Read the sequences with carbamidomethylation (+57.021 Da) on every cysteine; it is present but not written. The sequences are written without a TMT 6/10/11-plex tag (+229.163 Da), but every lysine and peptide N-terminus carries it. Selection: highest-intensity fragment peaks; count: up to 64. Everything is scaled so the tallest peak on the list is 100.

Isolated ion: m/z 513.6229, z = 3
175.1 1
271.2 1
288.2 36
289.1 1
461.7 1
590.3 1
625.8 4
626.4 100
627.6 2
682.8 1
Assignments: y1 175.1, y2 288.2, b8 2+ 626.4
Candidate peptides:
#1 RMEYILTDIR	90%
Modified residues: only the fixed ones; Molecular formula: C65[13C]4H116N17[15N]O19S; Monoisotopic mass: 1537.8489 Da; Precursor error: -1.3 ppm; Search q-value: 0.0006; Precursor neutral mass: 1537.847 Da; Order not fixed by the main ion series: R1-D8

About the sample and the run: Organisms in this study: Homo sapiens and Mus musculus. Sample conditions: material: sorted blood reticulocytes; method: TMT multiplexed, SPS-MS3 with FAIMS; fraction: BPRP fraction 08. The proteins were cleaved with trypsin. Fragmentation by CID. MS2 resolution: low (0.5 m/z tolerance).